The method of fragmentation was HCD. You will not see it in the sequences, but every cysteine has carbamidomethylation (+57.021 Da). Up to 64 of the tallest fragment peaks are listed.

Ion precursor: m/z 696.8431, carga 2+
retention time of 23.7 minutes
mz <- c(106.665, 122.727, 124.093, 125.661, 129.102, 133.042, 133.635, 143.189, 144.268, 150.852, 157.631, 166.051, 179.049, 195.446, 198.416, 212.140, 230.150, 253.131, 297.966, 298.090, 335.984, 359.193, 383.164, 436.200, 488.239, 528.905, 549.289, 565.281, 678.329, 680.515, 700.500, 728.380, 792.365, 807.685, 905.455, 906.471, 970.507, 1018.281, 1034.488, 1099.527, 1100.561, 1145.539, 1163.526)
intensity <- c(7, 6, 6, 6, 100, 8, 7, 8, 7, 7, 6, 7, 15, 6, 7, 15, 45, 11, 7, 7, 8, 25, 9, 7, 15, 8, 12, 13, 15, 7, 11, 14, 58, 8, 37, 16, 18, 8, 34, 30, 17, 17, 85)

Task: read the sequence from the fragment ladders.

Given a precursor m/z of 696.8431 and a charge of 2+, the neutral mass equals 1391.672 Da.

y series, read from the C-terminus, starting from water plus a proton (19.018):
y1 166.051: +147.033 = M(+15.99)
y3 436.200: +270.149 = a gap that may be N + R (this step gives no order)
y4 549.289: +113.089 = L/I
y5 678.329: +129.040 = E
y6 792.365: +114.036 = N
y7 905.455: +113.090 = L/I
y8 1034.488: +129.033 = E
y9 1163.526: +129.038 = E
Subtracting the last y ion from MH+: 229.15 = a gap that may be K + T (this step gives no order)

b-ion series, N-terminus onward, starting at 1.007 (a proton):
b2 230.150: +229.143 = a gap that may be K + T (this step gives no order)
b3 359.193: +129.043 = E
b4 488.239: +129.046 = E

That gives {229.143}EELNEL{270.149}M[Oxidation]; these steps do not settle the rest. L = Leu or Ile.

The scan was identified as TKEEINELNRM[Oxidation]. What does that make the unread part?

229.143 = TK (calculated 229.143)
270.149 = NR (calculated 270.144)
Peptide mass: 1391.671 Da (calculated).

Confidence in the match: 99%
Explained peaks: y1 at 166.051, y3 at 436.200, y4 at 549.289, y5 at 678.329, y6 at 792.365, y7 at 905.455, y8 at 1034.488, y9 at 1163.526, b2 at 230.150, b3 at 359.193, b4 at 488.239, y9-H2O at 1145.539, b2-H2O at 212.140